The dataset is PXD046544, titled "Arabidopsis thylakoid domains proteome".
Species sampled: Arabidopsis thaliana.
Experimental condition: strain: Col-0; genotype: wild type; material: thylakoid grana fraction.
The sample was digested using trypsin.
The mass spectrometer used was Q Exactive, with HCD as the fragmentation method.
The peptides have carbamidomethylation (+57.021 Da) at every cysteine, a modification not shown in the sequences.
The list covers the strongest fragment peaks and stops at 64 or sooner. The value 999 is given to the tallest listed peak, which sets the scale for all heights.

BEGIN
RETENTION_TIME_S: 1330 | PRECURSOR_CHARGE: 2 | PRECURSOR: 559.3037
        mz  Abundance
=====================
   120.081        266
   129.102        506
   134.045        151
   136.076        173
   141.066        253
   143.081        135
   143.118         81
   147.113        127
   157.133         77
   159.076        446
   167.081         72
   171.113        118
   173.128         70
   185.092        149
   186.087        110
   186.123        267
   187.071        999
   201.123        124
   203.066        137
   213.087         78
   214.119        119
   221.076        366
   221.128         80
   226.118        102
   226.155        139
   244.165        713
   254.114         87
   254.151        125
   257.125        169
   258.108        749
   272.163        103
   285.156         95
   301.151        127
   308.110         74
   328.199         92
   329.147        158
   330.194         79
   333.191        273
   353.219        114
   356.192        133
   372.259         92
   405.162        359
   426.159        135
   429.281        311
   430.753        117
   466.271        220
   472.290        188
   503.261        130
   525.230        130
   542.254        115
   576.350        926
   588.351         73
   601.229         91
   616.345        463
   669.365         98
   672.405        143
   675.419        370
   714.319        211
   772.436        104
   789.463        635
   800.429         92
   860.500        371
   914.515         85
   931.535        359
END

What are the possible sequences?
GEAANVFGKPK
Est. probability: 0.99

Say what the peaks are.
b2 (187.071), y5 (576.350), b3 (258.108), y2 (244.165), y7 (789.463), y1-H2O (129.102), a2 (159.076), y8 (860.500), y6 (675.419), y9 (931.535), y4 (429.281), int. FGK (333.191), int. GK (186.123), immonium F (120.081), y9++ (466.271), int. AAN (257.125), b4 (329.147), y2-H2O (226.155), b5-NH3 (426.159), int. AA (143.081), int. AANV (356.192), b6-NH3 (525.230), y1 (147.113), a4 (301.151), int. NV (214.119), y8++ (430.753), b6 (542.254), int. AN (186.087), y7-NH3 (772.436), int. ANV (285.156), y3 (372.259), y9-NH3 (914.515)

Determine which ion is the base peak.
Identity of m/z 187.071: b2 - the first 2 residues (GE), charge 1+.

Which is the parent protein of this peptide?
Oxygen-evolving enhancer protein 2-1, chloroplastic (PSBP1, Q42029), residues 80 to 90; number of other genes with the same peptide: 1.

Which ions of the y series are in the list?
y1, y2, y3, y4, y5, y6, y7, y8 and y9.

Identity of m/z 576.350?
For m/z 576.350, the assignment is y5: the last 5 residues (FGKPK), charge 1+.